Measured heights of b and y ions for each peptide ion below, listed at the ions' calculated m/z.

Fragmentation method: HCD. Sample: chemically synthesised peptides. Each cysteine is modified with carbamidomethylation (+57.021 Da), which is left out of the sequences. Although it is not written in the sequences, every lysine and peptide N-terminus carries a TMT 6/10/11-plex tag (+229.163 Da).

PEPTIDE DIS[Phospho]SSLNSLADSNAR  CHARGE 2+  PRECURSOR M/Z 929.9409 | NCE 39
175.119	40	y1
246.156	9	y2
345.197	86	b1
360.199	6	y3
447.231	100	y4
458.281	23	b2
562.258	6	y5
633.295	7	y6
746.379	5	y7
947.454	8	y9
1060.538	4	y10
1147.570	5	y11
1234.602	5	y12

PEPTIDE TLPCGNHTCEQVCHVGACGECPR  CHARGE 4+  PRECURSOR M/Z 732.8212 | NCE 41
175.119	10	y1
272.172	13	y2
331.218	21	b1
432.202	13	y3
444.302	48	b2
505.258	12	b7^2
541.355	1	b3
555.782	18	b8^2
561.245	2	y4
571.745	2	y10^2
618.266	15	y5
635.797	15	b9^2
641.954	1	b14^3
700.318	40	b10^2
701.385	6	b4
758.407	8	b5
764.348	46	b11^2
778.297	13	y6
813.882	13	b12^2
849.334	13	y7
872.450	27	b6
893.897	4	b13^2
906.356	100	y8
1005.424	34	y9
1009.509	6	b7
1110.556	2	b8
1142.483	10	y10
1302.514	10	y11
1401.582	2	y12

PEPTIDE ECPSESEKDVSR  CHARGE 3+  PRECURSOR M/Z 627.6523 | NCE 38
175.119	35	y1
262.151	8	y2
359.213	26	b1
361.219	83	y3
417.256	14	y5^2
476.246	4	y4
481.777	2	y6^2
519.243	31	b2
525.293	26	y7^2
589.814	3	y8^2
616.296	3	b3
633.330	4	y9^2
681.857	27	y10^2
703.355	15	b8^2
760.869	100	b9^2
761.872	55	y11^2
810.403	9	b10^2
832.371	14	b5
853.919	22	b11^2
919.403	2	b6
1048.445	5	b7
1362.706	3	y10

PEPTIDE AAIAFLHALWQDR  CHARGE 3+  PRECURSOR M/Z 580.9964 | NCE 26
175.119	15	y1
290.146	2	y2
301.207	2	b1
372.244	2	b2
418.204	8	y3
463.236	80	y7^2
477.292	93	b7^2
485.328	3	b3
512.811	100	b8^2
519.778	11	y8^2
556.366	26	b4
569.353	42	b9^2
593.312	5	y9^2
604.284	41	y4
662.392	10	b10^2
703.434	57	b5
717.368	60	y5
726.422	8	b11^2
783.935	24	b12^2
788.405	88	y6
816.518	75	b6
925.464	37	y7
1038.548	3	y8

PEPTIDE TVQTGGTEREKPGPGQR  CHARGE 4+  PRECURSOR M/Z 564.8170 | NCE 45
175.119	90	y1
229.130	7	y4^2
303.178	4	y2
306.167	3	y6^2
331.218	87	b1
360.199	5	y3
418.581	5	y9^3
430.286	100	b2
457.252	23	y4
484.796	23	y7^2
514.273	22	y5
533.292	4	y13^3
549.317	20	y8^2
558.345	52	b3
580.317	9	b9^2
600.672	4	b13^3
609.661	4	y15^3
611.326	91	y6
627.367	5	y9^2
642.683	8	y16^3
644.838	6	b10^2
659.393	9	b4
694.716	9	b16^3
716.414	10	b5
770.923	8	y12^2
773.435	11	b6
799.434	26	y13^2
849.958	22	y14^2
874.483	6	b7
913.987	18	y15^2
963.521	14	y16^2
968.584	5	y7
1003.526	5	b8
1288.669	4	b10

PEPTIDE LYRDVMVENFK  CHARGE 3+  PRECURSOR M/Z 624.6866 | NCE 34
331.713	14	b3^2
343.254	18	b1
376.276	71	y1
389.226	100	b4^2
438.761	17	b5^2
504.281	38	b6^2
506.318	6	b2
523.344	52	y2
553.815	32	b7^2
618.336	88	b8^2
637.387	85	y3
675.358	37	b9^2
748.892	11	b10^2
765.403	11	y10^2
766.430	57	y4
777.446	9	b4
865.498	23	y5
996.539	9	y6
1007.555	9	b6
1095.607	9	y7
1106.623	5	b7
1235.666	9	b8
1349.708	5	b9